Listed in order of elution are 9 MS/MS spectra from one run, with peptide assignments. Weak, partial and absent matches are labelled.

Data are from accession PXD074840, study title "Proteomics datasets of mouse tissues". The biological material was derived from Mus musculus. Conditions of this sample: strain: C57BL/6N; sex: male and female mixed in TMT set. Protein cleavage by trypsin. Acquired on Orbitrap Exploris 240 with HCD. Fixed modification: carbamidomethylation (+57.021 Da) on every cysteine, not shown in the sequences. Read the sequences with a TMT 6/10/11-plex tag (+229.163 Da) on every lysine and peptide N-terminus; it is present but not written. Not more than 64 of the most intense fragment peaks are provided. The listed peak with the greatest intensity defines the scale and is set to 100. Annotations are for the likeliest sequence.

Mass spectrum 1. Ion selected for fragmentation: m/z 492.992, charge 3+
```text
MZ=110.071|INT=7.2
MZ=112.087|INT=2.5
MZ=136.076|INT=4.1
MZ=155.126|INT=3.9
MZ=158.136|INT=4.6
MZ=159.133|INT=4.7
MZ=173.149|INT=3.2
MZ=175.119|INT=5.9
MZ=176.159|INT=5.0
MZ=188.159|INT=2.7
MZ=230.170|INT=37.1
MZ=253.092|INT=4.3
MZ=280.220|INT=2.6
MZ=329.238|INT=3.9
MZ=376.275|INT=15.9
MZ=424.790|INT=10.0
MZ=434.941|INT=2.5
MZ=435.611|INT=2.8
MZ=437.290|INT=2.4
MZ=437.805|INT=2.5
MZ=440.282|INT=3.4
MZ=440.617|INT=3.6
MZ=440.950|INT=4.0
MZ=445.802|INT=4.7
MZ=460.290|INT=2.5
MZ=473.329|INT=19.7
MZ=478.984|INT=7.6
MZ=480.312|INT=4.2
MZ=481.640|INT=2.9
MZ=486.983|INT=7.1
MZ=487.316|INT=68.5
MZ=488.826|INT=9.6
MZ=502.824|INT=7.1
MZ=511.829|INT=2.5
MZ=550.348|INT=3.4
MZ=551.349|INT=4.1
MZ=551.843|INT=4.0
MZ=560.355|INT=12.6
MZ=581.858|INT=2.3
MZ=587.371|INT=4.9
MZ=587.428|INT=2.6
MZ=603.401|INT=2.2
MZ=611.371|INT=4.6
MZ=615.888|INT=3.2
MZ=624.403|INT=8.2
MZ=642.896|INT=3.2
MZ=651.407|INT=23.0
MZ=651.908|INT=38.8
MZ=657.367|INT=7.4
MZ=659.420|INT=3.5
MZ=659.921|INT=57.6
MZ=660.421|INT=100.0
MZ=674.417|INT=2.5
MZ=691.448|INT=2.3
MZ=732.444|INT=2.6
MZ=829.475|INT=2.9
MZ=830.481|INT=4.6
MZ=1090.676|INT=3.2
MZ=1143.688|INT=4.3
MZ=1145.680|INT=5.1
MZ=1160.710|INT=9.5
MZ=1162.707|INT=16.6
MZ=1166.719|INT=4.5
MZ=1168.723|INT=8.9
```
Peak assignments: nothing assigned
Proposed peptides: not identified

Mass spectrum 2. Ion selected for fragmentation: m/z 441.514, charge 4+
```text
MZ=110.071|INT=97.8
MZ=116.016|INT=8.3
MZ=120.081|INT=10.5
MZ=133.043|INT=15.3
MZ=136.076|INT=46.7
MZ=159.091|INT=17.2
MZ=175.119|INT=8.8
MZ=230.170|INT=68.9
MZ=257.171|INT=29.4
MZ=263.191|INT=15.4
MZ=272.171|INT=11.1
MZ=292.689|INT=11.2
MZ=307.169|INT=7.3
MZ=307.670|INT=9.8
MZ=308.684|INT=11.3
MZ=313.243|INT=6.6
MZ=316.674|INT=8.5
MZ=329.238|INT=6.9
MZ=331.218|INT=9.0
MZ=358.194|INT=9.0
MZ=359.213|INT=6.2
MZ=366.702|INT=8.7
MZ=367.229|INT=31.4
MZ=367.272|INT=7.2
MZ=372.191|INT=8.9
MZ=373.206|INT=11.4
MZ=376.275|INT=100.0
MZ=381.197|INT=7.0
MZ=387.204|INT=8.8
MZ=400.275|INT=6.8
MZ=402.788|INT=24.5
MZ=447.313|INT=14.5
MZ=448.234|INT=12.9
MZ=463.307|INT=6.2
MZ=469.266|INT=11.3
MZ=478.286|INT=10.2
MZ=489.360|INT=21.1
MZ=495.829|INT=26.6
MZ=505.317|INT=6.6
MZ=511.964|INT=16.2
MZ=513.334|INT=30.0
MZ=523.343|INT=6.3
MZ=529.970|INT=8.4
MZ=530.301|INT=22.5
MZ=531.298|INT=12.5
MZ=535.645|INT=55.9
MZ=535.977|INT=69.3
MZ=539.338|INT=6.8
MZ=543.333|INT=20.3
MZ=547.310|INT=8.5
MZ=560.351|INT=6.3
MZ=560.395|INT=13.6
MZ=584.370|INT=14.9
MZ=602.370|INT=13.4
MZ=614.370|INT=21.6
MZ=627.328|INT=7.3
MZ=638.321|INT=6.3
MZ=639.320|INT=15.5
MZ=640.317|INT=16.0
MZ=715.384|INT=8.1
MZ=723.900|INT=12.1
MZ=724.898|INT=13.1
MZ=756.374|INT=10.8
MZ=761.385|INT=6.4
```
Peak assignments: 376.275 y1; 367.272 y2(2+); 402.788 y3(2+); 495.829 y4(2+); 560.351 y5(2+); 359.213 b1; 387.204 b4(2+); 627.328 b3-NH3; 756.374 b4-NH3; 331.218 a1; 159.091 immonium W; 230.170 tag ion
Proposed peptides:
- EREEWAKK - high
Backbone bonds with an ion: 6 of 7

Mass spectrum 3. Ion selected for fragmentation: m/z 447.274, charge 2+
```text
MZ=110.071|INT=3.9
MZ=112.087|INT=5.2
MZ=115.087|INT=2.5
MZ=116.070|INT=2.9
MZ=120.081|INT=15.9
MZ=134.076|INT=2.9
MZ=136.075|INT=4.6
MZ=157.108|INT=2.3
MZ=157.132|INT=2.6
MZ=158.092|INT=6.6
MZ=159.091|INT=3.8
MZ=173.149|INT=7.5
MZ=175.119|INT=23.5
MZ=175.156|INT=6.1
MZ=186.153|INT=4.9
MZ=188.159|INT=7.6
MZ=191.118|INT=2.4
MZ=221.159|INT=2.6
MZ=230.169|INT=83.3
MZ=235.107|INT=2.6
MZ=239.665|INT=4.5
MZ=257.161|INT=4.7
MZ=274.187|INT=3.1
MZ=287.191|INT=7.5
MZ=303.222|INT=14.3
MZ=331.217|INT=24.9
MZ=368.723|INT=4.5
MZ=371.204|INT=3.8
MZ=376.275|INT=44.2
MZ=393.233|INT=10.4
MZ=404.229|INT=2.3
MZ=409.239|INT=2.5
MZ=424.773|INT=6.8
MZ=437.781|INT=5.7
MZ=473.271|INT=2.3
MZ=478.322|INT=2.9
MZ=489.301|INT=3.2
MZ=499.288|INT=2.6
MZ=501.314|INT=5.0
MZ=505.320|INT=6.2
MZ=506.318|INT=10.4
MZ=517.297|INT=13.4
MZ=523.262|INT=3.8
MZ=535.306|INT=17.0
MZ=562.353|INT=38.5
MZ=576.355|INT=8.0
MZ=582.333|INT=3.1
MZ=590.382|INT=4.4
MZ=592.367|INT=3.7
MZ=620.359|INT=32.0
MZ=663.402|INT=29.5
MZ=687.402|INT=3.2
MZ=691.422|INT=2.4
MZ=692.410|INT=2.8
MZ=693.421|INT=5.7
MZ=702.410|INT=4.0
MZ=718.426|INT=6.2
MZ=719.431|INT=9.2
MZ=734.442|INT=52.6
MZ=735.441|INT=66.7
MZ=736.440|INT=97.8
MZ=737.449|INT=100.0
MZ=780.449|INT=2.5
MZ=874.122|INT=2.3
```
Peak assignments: nothing assigned
Proposed peptides: unidentified

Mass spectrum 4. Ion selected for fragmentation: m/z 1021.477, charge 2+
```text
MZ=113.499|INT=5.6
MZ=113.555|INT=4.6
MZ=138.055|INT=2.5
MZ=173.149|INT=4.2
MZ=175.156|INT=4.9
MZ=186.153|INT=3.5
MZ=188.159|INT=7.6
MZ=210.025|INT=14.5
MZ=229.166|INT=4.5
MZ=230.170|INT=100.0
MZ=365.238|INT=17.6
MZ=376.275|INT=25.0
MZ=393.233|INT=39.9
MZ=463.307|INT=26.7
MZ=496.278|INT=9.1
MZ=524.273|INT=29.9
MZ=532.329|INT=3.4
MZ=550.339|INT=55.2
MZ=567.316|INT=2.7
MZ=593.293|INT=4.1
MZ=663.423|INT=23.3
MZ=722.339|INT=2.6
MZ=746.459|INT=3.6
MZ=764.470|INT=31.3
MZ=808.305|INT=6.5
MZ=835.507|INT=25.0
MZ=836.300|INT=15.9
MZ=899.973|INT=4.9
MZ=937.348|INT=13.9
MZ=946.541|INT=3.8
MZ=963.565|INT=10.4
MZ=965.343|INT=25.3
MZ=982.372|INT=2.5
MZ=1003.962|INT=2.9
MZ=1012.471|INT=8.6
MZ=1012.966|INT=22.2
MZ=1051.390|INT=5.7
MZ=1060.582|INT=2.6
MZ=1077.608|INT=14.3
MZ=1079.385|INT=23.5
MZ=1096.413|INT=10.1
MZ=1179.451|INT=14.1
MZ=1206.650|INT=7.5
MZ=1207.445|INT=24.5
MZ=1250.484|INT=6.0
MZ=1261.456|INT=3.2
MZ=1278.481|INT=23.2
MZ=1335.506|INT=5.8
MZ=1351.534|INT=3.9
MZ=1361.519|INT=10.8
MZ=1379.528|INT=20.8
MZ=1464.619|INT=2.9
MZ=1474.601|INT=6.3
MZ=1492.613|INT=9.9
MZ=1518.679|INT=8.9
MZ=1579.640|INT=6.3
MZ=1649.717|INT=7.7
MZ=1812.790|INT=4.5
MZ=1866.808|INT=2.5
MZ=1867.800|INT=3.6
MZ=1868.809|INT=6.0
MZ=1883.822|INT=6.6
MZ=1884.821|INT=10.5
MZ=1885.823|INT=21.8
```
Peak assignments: nothing assigned
Proposed peptides: no peptide assigned

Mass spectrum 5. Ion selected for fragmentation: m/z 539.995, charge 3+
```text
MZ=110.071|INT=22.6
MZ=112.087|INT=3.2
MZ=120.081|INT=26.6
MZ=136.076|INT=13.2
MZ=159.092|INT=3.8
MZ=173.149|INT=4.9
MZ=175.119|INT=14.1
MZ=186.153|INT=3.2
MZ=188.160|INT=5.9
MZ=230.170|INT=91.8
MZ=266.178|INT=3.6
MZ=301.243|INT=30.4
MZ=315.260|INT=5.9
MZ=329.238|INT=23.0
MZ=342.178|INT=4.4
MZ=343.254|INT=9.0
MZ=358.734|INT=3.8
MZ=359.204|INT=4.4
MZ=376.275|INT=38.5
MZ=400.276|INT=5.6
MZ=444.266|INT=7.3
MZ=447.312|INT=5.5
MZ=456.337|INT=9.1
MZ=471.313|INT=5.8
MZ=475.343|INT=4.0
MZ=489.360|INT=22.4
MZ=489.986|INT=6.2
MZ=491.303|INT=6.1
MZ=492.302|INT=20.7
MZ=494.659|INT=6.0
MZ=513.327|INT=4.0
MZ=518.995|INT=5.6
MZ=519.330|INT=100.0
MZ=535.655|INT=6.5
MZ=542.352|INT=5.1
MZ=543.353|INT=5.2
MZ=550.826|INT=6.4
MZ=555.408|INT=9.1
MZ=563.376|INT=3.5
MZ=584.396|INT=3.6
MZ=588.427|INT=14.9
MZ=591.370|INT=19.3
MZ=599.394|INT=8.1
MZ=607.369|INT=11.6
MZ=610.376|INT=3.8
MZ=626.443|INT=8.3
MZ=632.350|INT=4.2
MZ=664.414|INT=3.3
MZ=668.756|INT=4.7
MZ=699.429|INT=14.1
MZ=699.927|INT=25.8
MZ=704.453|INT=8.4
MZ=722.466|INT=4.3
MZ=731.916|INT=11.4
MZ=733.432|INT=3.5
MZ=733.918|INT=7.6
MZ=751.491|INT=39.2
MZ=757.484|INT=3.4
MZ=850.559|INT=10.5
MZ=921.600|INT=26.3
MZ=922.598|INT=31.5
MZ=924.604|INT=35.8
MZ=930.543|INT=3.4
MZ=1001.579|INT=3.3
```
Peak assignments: nothing assigned
Proposed peptides: unknown

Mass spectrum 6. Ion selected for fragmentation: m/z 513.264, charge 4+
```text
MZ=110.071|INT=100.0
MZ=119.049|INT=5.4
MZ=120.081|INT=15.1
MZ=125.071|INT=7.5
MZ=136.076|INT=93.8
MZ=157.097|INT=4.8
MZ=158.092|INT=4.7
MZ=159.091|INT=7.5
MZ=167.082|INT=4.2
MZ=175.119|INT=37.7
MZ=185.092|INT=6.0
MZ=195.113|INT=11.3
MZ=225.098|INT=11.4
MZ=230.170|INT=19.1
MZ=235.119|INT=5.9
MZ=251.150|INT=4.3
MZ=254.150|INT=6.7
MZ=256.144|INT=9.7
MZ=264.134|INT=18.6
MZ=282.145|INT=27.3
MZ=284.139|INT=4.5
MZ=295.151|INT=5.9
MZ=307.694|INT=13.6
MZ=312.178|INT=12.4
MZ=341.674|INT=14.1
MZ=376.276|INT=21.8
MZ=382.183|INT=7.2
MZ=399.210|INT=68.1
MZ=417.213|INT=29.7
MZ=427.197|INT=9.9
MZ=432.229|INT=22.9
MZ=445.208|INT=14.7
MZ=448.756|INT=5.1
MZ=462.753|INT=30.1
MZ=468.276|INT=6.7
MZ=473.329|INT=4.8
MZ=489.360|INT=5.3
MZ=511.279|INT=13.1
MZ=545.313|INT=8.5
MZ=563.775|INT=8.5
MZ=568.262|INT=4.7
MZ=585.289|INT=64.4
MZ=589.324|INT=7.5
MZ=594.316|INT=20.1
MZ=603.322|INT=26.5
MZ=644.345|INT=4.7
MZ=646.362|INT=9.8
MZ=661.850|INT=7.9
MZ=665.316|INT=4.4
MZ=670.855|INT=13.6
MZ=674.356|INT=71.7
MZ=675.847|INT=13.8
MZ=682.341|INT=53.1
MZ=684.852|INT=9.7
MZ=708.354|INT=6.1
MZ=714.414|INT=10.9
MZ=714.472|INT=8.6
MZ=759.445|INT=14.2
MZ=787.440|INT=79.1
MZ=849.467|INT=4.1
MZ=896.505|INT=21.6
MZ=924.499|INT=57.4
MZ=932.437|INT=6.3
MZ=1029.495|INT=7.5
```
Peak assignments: nothing assigned
Proposed peptides: unassigned

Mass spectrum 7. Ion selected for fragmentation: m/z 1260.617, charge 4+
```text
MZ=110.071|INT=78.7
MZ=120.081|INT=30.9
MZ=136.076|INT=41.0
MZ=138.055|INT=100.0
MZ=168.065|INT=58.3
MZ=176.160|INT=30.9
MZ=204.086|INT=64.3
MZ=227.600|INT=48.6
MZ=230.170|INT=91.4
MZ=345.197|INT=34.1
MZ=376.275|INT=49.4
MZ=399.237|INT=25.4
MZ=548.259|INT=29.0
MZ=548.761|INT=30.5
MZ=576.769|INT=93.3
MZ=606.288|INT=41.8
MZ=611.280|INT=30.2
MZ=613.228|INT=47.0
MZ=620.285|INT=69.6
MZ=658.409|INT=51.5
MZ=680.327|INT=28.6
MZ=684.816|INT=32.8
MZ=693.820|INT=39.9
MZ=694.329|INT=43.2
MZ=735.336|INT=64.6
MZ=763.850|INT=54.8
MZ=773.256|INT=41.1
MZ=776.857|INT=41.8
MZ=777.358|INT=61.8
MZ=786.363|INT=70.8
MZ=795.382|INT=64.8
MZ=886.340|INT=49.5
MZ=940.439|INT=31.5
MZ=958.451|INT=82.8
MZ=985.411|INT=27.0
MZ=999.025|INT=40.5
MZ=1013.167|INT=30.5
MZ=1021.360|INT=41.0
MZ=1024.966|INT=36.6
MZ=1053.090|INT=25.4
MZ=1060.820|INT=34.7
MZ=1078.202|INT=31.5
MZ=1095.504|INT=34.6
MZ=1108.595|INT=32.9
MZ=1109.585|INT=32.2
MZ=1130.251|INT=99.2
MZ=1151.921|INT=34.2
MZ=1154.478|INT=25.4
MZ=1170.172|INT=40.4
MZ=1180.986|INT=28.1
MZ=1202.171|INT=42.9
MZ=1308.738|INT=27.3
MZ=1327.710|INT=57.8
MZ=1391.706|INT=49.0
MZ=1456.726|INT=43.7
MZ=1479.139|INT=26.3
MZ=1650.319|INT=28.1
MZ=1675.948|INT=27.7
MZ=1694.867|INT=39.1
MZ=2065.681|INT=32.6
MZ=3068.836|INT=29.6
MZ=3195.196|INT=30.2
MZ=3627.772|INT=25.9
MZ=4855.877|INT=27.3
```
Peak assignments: 376.275 y1; 345.197 b1; 795.382 b4; 958.451 b5; 1095.504 b6; 548.259 b6(2+); 576.769 b7(2+); 620.285 b8(2+); 693.820 b9(2+); 1180.986 b17(2+); 658.409 y4-CH4SO; 1391.706 y11-CH4SO; 940.439 b5-H2O; 611.280 b8-H2O(2+); 684.816 b9-H2O(2+); 735.336 b10-H2O(2+); 399.237 IVW internal; 613.228 PPCEE internal; 773.256 PPCEEC internal; 110.071 immonium H; 120.081 immonium F; 136.076 immonium Y; 230.170 tag ion; 548.761 b6(2+) isotope
Proposed peptides:
- DYWTYHGSFTTPPCEECIVWLLLKEPM[Oxidation]TVSSDQM[Oxidation]AK - high
Backbone bonds with an ion: 9 of 35

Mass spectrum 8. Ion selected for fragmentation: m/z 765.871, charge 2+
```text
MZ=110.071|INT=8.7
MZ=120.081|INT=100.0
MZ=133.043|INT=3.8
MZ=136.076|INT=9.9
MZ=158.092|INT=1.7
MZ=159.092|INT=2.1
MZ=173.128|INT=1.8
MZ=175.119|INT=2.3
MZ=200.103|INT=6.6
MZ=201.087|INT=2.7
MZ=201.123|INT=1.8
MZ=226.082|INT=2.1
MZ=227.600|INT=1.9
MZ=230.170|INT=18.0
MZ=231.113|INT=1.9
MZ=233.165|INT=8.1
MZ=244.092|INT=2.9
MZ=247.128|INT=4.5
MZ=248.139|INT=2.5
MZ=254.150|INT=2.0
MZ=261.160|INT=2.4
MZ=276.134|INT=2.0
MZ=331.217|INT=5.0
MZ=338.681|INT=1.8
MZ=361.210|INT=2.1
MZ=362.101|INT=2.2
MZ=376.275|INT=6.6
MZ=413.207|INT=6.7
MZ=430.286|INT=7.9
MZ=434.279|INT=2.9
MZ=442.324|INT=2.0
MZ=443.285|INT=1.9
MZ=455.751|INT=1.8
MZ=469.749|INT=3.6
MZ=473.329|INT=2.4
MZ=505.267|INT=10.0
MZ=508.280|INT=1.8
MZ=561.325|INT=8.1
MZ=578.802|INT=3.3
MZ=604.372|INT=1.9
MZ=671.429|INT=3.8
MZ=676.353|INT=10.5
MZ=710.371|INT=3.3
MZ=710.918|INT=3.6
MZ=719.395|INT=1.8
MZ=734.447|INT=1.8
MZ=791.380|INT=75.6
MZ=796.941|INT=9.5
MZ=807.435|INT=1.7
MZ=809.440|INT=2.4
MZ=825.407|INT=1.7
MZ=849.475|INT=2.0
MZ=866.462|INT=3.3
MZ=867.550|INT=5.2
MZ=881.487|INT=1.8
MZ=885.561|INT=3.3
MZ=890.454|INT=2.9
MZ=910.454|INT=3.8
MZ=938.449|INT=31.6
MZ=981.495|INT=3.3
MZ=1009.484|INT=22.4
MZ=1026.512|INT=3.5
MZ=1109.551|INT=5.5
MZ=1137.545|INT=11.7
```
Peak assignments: nothing assigned
Proposed peptides: none found

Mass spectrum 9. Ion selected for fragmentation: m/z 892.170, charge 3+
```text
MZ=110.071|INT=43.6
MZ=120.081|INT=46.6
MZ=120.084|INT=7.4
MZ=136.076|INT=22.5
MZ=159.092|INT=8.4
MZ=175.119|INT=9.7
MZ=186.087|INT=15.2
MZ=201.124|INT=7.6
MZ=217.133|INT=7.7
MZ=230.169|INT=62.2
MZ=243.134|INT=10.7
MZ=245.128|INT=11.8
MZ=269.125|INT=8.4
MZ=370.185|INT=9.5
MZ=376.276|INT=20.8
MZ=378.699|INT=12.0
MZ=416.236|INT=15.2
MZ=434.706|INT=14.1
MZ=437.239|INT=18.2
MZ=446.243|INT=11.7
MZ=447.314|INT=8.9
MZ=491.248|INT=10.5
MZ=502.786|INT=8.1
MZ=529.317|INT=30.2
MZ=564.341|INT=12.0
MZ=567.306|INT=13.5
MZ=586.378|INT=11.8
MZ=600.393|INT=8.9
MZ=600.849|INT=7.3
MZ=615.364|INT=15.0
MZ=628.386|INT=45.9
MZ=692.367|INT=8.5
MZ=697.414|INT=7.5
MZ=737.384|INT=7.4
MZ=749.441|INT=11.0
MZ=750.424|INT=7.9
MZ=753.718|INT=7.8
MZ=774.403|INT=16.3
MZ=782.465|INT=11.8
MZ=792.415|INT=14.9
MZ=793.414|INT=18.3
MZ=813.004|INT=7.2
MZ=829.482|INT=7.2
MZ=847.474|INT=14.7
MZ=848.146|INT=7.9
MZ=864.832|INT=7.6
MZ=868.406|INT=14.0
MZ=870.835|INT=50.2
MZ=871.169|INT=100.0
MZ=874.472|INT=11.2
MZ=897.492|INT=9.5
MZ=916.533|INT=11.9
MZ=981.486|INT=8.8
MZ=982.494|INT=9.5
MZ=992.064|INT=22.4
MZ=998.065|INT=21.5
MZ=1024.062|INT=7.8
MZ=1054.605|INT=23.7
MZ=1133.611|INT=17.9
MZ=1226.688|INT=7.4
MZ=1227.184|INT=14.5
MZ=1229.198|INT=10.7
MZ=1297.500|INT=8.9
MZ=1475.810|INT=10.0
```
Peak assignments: 376.276 y1; 447.314 y2; 1024.062 y16(2+); 416.236 b2; 529.317 b3; 628.386 b4; 1054.605 b8; 992.064 y16-CH4SO(2+); 600.393 a4; 870.835 prec-CH4SO(3+); 230.169 tag ion; 871.169 prec-CH4SO(3+) isotope
Proposed peptides:
- GELVPLDTVLDMLRDAM[Oxidation]LAK - low
- GELVPLDTVLDM[Oxidation]LRDAMLAK - very low